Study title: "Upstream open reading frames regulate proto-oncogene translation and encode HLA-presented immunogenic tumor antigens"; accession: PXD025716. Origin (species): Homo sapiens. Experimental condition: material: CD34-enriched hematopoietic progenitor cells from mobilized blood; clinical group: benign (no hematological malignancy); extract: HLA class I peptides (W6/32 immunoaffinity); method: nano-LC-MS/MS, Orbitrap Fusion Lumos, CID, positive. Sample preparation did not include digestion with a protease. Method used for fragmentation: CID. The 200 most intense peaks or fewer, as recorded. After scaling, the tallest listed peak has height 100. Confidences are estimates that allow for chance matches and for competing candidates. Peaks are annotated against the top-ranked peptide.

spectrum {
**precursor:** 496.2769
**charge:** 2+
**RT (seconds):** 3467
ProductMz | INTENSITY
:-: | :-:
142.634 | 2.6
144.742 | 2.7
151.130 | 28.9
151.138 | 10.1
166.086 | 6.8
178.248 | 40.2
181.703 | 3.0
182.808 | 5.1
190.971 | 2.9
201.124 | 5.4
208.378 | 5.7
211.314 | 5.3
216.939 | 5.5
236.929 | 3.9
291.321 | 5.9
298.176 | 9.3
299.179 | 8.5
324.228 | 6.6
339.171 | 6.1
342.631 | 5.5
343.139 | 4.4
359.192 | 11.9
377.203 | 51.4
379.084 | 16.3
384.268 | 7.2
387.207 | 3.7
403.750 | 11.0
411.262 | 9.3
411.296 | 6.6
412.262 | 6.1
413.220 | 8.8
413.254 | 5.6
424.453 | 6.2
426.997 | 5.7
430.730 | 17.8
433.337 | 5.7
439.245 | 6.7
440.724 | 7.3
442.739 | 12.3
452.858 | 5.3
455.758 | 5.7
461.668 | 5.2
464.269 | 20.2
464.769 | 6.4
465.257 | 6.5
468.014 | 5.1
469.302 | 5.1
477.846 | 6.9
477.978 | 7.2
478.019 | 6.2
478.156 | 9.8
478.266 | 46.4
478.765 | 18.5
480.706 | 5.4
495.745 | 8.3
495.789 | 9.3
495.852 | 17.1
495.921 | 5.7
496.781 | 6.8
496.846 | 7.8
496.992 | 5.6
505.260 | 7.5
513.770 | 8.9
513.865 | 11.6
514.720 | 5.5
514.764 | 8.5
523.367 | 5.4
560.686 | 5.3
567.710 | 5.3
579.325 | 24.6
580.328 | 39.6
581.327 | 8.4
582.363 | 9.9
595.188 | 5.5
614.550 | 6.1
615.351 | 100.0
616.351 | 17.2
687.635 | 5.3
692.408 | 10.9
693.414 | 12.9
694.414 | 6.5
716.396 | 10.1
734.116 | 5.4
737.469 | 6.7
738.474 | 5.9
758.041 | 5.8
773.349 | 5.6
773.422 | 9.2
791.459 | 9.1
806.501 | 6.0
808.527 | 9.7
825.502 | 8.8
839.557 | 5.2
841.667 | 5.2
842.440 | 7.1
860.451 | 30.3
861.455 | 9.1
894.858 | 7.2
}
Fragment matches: 201.124 y2-H2O, 324.228 b3, 359.192 y4-H2O, 377.203 y4, 505.260 y5, 615.351 b5, 616.351 b5 13C, 716.396 b6, 773.422 b7, 842.440 b8-H2O, 860.451 b8, 861.455 b8 13C
Candidate sequences:
1. LPIYQTGSL 99%
PTMs: none
Formula: C46H74N10O14
Precursor mass error: +0.7 ppm
Matched intensity: 25%
Species: Homo sapiens
Probably mixed in: SPLIGRISF (2+), giving 166.086 y1, 298.176 b3, 411.262 b4, 579.325 y5, 692.408 y6, 737.469 b7